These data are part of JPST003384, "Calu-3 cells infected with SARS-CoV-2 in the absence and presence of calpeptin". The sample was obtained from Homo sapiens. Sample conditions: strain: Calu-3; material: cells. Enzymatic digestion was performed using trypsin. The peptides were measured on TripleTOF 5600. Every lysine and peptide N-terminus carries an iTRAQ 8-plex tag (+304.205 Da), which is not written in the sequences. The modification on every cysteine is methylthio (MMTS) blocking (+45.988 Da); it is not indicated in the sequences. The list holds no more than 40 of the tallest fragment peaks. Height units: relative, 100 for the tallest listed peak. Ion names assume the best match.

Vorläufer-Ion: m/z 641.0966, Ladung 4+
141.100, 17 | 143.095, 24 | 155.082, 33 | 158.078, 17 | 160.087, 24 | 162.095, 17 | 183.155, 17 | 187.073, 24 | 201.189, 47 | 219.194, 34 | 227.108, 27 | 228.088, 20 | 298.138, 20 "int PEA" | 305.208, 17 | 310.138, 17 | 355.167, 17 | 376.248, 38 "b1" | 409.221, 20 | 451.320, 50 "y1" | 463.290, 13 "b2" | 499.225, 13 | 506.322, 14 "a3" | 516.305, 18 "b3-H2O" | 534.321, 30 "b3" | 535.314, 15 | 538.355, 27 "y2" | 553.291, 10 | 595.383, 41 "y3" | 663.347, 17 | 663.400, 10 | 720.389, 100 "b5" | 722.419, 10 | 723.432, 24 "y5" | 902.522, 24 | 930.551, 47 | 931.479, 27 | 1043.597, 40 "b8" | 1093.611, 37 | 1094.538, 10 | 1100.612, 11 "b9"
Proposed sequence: ASAEGPLLGPEAAPSGEGAGSK
Posterior probability: 90%
Mods: only the fixed ones
Formula: C96[13C]14H181N29[15N]2O38
Theoretical neutral mass: 2560.3594 Da
Matched intensity: 42%
Backbone bonds with an ion: 10 of 21
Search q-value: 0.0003
Protein: Protein cholesin (CHLSN, Q9BRJ6)
Position in protein: 22-43
Organism: Homo sapiens
Measured neutral mass: 2560.357 Da
Residues the ladder does not order: E4-G5, P6-L8, P10-E17, G18-A19